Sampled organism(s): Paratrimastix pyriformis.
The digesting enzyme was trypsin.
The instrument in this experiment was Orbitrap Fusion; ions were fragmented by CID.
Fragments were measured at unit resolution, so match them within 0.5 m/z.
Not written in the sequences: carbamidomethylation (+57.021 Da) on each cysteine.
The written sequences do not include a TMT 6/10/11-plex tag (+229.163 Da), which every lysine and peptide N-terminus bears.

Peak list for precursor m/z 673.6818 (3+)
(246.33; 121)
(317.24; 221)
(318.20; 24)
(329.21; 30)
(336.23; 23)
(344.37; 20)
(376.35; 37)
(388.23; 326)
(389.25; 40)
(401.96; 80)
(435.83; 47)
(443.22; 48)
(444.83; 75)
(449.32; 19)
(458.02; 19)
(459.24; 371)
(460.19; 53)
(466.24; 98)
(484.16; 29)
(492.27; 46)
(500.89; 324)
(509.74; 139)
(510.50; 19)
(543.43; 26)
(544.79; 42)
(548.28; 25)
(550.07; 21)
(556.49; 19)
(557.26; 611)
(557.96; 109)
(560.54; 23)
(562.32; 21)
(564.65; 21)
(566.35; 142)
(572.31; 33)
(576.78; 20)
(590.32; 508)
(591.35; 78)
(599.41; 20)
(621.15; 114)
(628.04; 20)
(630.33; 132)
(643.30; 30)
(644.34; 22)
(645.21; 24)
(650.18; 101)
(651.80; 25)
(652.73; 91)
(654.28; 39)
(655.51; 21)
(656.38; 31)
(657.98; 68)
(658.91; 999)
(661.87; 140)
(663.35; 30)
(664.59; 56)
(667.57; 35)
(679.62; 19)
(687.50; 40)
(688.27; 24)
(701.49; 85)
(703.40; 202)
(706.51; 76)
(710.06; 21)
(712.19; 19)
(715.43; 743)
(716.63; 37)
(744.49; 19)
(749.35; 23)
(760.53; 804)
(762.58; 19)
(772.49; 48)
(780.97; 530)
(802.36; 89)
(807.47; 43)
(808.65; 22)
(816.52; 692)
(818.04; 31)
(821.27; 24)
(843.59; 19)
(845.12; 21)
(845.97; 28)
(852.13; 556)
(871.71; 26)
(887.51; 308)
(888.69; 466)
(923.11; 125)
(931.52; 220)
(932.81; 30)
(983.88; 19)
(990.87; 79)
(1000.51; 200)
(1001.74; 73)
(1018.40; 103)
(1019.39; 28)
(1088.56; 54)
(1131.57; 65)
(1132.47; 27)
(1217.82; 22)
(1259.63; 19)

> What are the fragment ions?
246.33 y2, 317.24 y3, 344.37 b1, 388.23 y4, 389.25 y4 isotope, 401.96 b5^2, 443.22 b2, 444.83 y9^2, 459.24 y5, 460.19 y5 isotope, 466.24 b6^2, 509.74 b7^2, 544.79 y11^2, 557.26 b3 or b8-H2O^2, 566.35 b8^2, 572.31 y6-H2O, 590.32 y6, 591.35 y6 isotope, 630.33 b9^2, 658.91 b10^2, 703.40 y7, 715.43 b11^2, 760.53 y8, 780.97 b12^2, 802.36 b5, 816.52 b13^2, 852.13 b14^2, 887.51 b15^2, 888.69 y9, 923.11 b16^2, 931.52 b6, 1000.51 b7-H2O, 1018.40 b7, 1019.39 b7 isotope, 1088.56 y11, 1131.57 b8, 1132.47 b8 isotope, 1259.63 b9

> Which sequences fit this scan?
* NVNNMESLQGIMAAAAR (confidence 99%)

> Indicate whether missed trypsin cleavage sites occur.
It has none.